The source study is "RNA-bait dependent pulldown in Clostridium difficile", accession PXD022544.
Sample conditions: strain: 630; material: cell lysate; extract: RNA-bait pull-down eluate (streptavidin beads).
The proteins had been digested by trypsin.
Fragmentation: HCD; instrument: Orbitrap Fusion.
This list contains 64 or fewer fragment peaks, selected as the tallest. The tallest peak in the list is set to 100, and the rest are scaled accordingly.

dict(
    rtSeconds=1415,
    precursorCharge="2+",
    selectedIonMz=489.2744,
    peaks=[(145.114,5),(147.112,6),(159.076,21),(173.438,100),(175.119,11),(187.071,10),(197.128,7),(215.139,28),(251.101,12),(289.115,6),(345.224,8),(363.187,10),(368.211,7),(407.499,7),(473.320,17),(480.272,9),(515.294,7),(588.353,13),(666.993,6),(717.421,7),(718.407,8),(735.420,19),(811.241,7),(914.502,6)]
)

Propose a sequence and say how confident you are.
{"ELFDKGIR": 0.99}

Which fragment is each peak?
175.119 y1 +R | 345.224 y3 +GI | 473.320 y4 +K | 588.353 y5 +D | 735.420 y6 +F | 368.211 y6++ | 215.139 a2 | 480.272 prec-H2O++

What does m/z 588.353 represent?
The ion observed at m/z 588.353 is y5. It represents the last 5 residues (DKGIR), charge 1+.

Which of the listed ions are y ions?
y1, y3, y4, y5 and y6.

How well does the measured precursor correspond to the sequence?
m/z (calc) = 489.2744; error = +0.1 ppm.